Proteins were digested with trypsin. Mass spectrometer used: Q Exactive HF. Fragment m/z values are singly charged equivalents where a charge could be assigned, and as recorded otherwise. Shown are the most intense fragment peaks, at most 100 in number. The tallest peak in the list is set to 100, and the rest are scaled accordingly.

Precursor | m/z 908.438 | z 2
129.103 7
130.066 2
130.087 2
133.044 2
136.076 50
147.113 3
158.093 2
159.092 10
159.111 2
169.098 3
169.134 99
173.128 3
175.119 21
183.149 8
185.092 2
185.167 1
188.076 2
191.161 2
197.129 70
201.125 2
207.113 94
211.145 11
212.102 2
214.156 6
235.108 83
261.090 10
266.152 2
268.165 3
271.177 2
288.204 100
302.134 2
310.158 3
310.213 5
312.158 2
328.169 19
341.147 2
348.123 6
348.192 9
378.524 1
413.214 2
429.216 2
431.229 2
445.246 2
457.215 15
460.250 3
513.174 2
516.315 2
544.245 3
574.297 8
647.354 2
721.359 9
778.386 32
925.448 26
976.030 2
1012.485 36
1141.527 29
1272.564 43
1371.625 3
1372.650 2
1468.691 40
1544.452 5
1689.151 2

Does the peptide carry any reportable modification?
Negative.

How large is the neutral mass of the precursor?
Multiplying (m/z − 1.00728) by 2 gives a neutral mass of 1814.861 Da.

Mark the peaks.
175.119 [y(1) +R]; 288.204 [y(2) +L]; 460.250 [y(4) +GD]; 574.297 [y(5) +N]; 721.359 [y(6) +F]; 778.386 [y(7) +G]; 925.448 [y(8) +F]; 1012.485 [y(9) +S]; 1141.527 [y(10) +E]; 1272.564 [y(11) +M]; 1371.625 [y(12) +V]; 1468.691 [y(13) +P]; 235.108 [b(2) +AY]; 348.192 [b(3) +L]; 445.246 [b(4) +P]; 158.093 [y(1)-17]; 271.177 [y(2)-17]; 207.113 [a(2)]; 169.134 [int. PV-28]; 183.149 [int. LP-28]; 197.129 [int. PV]; 211.145 [int. LP]; 261.090 [int. ME]; 310.213 [int. LPV]; 328.169 [int. PVM]; 348.123 [int. MES]; 457.215 [int. PVME]; 544.245 [int. PVMES]; 136.076 [immonium Y]

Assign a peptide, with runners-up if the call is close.
AYLPVMESFGFNGDLR
Reliability: 99%

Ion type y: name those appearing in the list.
y1, y2, y4, y5, y6, y7, y8, y9, y10, y11, y12 and y13.

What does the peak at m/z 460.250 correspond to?
That peak, m/z 460.250, is y(4): the last 4 residues (GDLR), charge 1+.

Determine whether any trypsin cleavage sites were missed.
No.

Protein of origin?
Elongation factor 2 (SMACR_00852, A0A8S9A7J5), residues 771 to 786.